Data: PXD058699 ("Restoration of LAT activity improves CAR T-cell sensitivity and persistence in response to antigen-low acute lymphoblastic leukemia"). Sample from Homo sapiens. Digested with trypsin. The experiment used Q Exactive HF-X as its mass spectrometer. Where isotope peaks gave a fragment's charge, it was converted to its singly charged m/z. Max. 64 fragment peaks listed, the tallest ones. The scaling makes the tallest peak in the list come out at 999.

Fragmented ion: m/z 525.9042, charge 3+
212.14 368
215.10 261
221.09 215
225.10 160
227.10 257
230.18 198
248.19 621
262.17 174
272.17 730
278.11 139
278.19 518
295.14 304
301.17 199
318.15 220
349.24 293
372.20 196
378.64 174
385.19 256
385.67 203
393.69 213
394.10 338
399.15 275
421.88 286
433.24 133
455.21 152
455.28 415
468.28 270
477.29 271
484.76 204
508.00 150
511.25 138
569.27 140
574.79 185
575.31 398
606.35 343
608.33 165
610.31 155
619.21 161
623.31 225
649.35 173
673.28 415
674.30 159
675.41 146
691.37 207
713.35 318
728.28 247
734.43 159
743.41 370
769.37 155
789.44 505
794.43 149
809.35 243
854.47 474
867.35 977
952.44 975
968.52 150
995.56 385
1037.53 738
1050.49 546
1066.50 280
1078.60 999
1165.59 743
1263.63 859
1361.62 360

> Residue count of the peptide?
Residues: 14.

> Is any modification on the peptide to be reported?
Yes, specifically phosphorylation on S5 and a SILAC label on K14.

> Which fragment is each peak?
| m/z | ion |
|---|---|
| 248.19 | y(2) +PK[+4.0251] |
| 349.24 | y(3) +T |
| 606.35 | y(6) +AAD |
| 743.41 | y(7) +H |
| 372.20 | y(7) 2+ |
| 968.52 | y(9) +PQ |
| 484.76 | y(9) 2+ |
| 1361.62 | y(12) +PES[+79.9663] |
| 215.10 | b(2) +DV |
| 230.18 | y(2)-H2O |
| 1037.53 | y(10)-H3PO4 |
| 1263.63 | y(12)-H3PO4 |
| 394.10 | int(PES[+79.9663]) |
| 619.21 | int(PES[+79.9663]PQ) |

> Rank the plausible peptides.
1) DVPES[+79.9663]PQHAADTPK[+4.0251]	near certain, 99%

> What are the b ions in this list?
b2.

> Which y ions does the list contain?
y2, y3, y6, y7, y9 and y12.

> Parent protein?
Probable splicing factor YJU2B (YJU2B, P13994), residues 302 to 315.

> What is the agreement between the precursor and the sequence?
The error is -0.5 ppm, given a calculated m/z of 525.9045.